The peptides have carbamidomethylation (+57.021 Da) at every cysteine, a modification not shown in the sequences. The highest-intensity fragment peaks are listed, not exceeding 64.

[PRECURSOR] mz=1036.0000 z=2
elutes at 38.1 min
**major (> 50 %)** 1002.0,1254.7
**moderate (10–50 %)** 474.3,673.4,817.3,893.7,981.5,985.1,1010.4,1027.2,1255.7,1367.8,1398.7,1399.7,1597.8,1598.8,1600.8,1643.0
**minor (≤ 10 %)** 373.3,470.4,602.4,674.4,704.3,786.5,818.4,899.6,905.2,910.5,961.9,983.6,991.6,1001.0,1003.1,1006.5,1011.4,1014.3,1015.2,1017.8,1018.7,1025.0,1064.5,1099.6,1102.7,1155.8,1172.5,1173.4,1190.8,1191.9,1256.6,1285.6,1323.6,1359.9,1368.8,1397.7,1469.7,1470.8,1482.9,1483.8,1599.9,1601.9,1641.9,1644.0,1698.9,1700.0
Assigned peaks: 373.3 (y3); 474.3 (y4); 602.4 (y5); 673.4 (y6); 674.4 (y6 M+1); 704.3 (b5); 786.5 (y7); 817.3 (b6); 818.4 (b6 M+1); 899.6 (y8); 905.2 (y15^2); 1027.2 (precursor-18^2); 1172.5 (b9); 1173.4 (b9 M+1); 1254.7 (y11); 1255.7 (y11 M+1); 1285.6 (b10); 1367.8 (y12); 1368.8 (y12 M+1); 1398.7 (b11); 1399.7 (b11 M+1); 1469.7 (b12); 1470.8 (b12 M+1); 1482.9 (y13); 1483.8 (y13 M+1); 1597.8 (b13); 1598.8 (b13 M+1); 1698.9 (b14); 1700.0 (b14 M+1)
Plausible peptides:
  DFYYDLPEELIAQTPEK	99%
Modifications: none
Error: +1.0 ppm
Backbone bonds with an ion: 10 of 16
Source protein: S-adenosylmethionine:tRNA ribosyltransferase-isomerase (queA, A0ABT5UKH0)
Location: 8-24
Organism: Eubacterium limosum
Neutral mass: 2069.985 Da
Residues whose order the peaks leave open: D1-F2, P7-E9, P15-K17

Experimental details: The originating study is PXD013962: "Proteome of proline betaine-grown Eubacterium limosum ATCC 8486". The sample originates from Eubacterium limosum. Sample conditions: strain: ATCC 8486; material: cells; medium: defined medium with 50 mM proline betaine; treatment: growth substrate proline betaine. The digest was prepared with trypsin. The mass spectrometer was Orbitrap Fusion. MS2 resolution: low (0.5 m/z tolerance).